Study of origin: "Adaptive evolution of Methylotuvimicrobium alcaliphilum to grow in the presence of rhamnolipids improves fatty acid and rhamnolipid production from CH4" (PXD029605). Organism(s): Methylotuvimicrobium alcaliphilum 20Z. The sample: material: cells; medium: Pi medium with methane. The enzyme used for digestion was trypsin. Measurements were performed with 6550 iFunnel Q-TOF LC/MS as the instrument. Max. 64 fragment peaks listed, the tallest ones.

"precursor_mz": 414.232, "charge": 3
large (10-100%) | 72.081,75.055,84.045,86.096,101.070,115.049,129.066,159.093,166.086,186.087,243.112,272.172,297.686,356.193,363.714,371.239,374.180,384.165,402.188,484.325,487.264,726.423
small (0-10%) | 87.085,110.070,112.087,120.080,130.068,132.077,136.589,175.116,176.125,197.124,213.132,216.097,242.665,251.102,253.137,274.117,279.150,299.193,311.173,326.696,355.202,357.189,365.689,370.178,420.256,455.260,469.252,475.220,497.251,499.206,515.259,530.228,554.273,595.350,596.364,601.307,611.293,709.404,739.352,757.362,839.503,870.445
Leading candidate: AGSWIGGQLVPR
Chance of being right: 99%
Mods: none
Molecular formula: C56H89N17O15
Monoisotopic mass: 1239.6724 Da
Intensity explained: 74%
Cleavages seen: 8 of 11
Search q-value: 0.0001
Labelled peaks: 272.17 = y2, 86.10 = L/I immonium, 371.24 = y3, 484.33 = y4, 72.08 = V immonium, 101.07 = a2, 726.42 = y7, 84.05 = Q-NH3 immonium, 384.17 = b4-H2O, 186.09 = int. GQ, 115.05 = int. GG, 363.71 = y7^2+, 129.07 = b2, 487.26 = a5, 356.19 = int. IGGQ, 159.09 = W immonium, 497.25 = b5-H2O, 515.26 = b5, 757.36 = b8, 870.45 = b9, 175.12 = y1, 355.20 = y7-NH3^2+, 554.27 = b6-H2O, 420.26 = y8^2+, 242.67 = y4^2+, 136.59 = y2^2+, 326.70 = y6-NH3^2+, 274.12 = int. SW, 739.35 = b8-H2O, 357.19 = int. WIG, 611.29 = b7-H2O, 839.50 = y8, 216.10 = b3, 709.40 = y7-NH3, 112.09 = R-NH3 immonium, 595.35 = y5-NH3